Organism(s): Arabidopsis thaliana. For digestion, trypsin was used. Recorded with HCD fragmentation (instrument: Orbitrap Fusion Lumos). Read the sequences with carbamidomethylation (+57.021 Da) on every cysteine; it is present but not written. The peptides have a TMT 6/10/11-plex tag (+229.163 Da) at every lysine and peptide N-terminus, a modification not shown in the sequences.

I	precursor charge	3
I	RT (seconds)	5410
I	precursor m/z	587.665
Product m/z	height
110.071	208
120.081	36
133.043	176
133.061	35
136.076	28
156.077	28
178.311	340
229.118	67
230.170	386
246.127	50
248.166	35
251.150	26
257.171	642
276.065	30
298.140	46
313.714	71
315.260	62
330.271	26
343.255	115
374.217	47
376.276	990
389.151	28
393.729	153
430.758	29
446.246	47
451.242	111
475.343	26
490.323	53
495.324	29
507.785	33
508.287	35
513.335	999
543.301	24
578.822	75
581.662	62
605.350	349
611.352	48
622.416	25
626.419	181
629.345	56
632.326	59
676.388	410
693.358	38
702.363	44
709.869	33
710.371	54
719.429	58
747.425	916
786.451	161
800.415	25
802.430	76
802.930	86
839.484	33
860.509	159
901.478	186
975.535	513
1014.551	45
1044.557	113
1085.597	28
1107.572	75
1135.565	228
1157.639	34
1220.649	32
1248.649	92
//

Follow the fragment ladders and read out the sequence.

Neutral precursor mass: 1759.973 Da, from m/z 587.665 at charge 3+.

The y series is read from the C-terminus and starts from water plus a proton (19.018):
y1 376.276: +357.258 = K(+229.16)
y2 513.335: +137.059 = H
y3 626.419: +113.084 = L/I
y4 786.451: +160.032 = C(+57.02)
y5 901.478: +115.027 = D
y7 1085.597: +184.119 = perhaps A + L/I (order unknown)
Difference between MH+ and the last y ion: 675.38 = an unresolved gap

Stepping through the b ions from the N-terminus, beginning from a proton (1.007):
b1 343.255: +342.248 = L/I with the terminal +229.16
b2 490.323: +147.068 = F
b3 605.350: +115.027 = D
b4 676.388: +71.038 = A
b5 747.425: +71.037 = A
b6 860.509: +113.084 = L/I
b7 975.535: +115.026 = D
b8 1135.565: +160.030 = C(+57.02)
b9 1248.649: +113.084 = L/I
Remaining mass between the last b ion and MH+ - H2O: 494.32 = perhaps H + K(+229.16) (order unknown)

Record: peptide IFDAALDCLHK, matched; mass 1759.970 Da, calculated. The masses do not tell L from I, so that choice is not read from the ladders.

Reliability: firm, 99%
Peak identities:
* 513.34 = y(2)
* 376.28 = y(1)
* 747.43 = b(5)
* 257.17 = y(2)²⁺
* 975.54 = b(7)
* 676.39 = b(4)
* 230.17 = cleaved tag
* 605.35 = b(3)
* 1135.57 = b(8)
* 110.07 = immonium H
* 901.48 = y(5)
* 626.42 = y(3)
* 133.04 = immonium C(cam)
* 786.45 = y(4)
* 860.51 = b(6)
* 393.73 = y(4)²⁺
* 343.26 = b(1)
* 451.24 = y(5)²⁺
* 1248.65 = b(9)
* 578.82 = y(8)²⁺
* 1107.57 = a(8)
* 313.71 = y(3)²⁺
* 229.12 = internal LD
* 315.26 = a(1)
* 581.66 = p-H2O³⁺
* 719.43 = a(5)
* 710.37 = y(10)²⁺ iso1
* 490.32 = b(2)
* 693.36 = b(10)²⁺
* 120.08 = immonium F
* 508.29 = y(6)²⁺ iso1
* 709.87 = y(10)²⁺
* 507.79 = y(6)²⁺
* 1220.65 = a(9)
* 276.07 = internal DC
* 495.32 = y(2)-H2O
* 1085.60 = y(7)
* 389.15 = internal LDC
* 251.15 = internal LH
* 543.30 = y(7)²⁺